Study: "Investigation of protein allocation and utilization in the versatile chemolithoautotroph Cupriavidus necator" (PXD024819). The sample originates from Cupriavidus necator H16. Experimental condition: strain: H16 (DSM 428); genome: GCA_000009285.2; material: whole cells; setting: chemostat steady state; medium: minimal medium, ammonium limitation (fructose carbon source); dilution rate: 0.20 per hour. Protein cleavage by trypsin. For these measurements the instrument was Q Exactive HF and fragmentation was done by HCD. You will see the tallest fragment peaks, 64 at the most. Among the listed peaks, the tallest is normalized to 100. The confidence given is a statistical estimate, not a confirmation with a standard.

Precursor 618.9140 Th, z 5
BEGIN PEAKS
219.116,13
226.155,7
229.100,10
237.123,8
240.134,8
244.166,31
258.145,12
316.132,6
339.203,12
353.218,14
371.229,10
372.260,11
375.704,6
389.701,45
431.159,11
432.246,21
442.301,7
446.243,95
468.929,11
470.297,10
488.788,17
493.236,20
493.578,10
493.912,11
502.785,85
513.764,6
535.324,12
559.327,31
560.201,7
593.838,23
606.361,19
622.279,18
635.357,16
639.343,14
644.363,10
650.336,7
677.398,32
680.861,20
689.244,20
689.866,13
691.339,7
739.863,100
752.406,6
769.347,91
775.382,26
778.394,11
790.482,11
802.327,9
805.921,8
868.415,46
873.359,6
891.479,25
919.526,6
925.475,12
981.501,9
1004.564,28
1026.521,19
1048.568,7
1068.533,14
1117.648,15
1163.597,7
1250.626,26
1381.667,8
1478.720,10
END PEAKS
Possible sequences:
#1 RAHLGDQLIIC(+57.02)TYAPMSDEEIAAYKPK - very high
Mods: carbamidomethylation on C11
Elemental formula: C136H216N36O42S2
Calculated monoisotopic mass: 3089.5314 Da
Backbone bonds with an ion: 20 of 26
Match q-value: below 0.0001
Protein match: Aspartate 1-decarboxylase (panD, Q9ZHI5)
Protein positions: 78-104
Protein's organism: Cupriavidus necator
Measured neutral mass: 3089.534 Da
Marked peaks:
BEGIN PEAKS
219.116,13 <unknown>
226.155,7 <y2-H2O>
229.100,10 <internal PM>
237.123,8 <unknown>
240.134,8 <unknown>
244.166,31 <y2>
258.145,12 <unknown>
316.132,6 <internal PMS>
339.203,12 <y6^2+>
353.218,14 <unknown>
371.229,10 <unknown>
372.260,11 <y3>
375.704,6 <unknown>
389.701,45 <b7^2+>
431.159,11 <internal PMSD>
432.246,21 <unknown>
442.301,7 <unknown>
446.243,95 <b8^2+>
468.929,11 <unknown>
470.297,10 <unknown>
488.788,17 <unknown>
493.236,20 <unknown>
493.578,10 <y13^3+>
493.912,11 <y13^3+ 13C>
502.785,85 <b9^2+>
513.764,6 <unknown>
535.324,12 <y4>
559.327,31 <b10^2+>
560.201,7 <internal PMSDE>
593.838,23 <unknown>
606.361,19 <y5>
622.279,18 <unknown>
635.357,16 <unknown>
639.343,14 <b11^2+>
644.363,10 <unknown>
650.336,7 <b6>
677.398,32 <y6>
680.861,20 <b12-H2O^2+>
689.244,20 <internal PMSDEE>
689.866,13 <b12^2+>
691.339,7 <y12^2+>
739.863,100 <y13^2+>
752.406,6 <unknown>
769.347,91 <unknown>
775.382,26 <y14^2+>
778.394,11 <b7>
790.482,11 <y7>
802.327,9 <unknown>
805.921,8 <unknown>
868.415,46 <unknown>
873.359,6 <unknown>
891.479,25 <b8>
919.526,6 <y8>
925.475,12 <unknown>
981.501,9 <unknown>
1004.564,28 <b9>
1026.521,19 <unknown>
1048.568,7 <y9>
1068.533,14 <unknown>
1117.648,15 <b10>
1163.597,7 <y10>
1250.626,26 <y11>
1381.667,8 <y12>
1478.720,10 <y13>
END PEAKS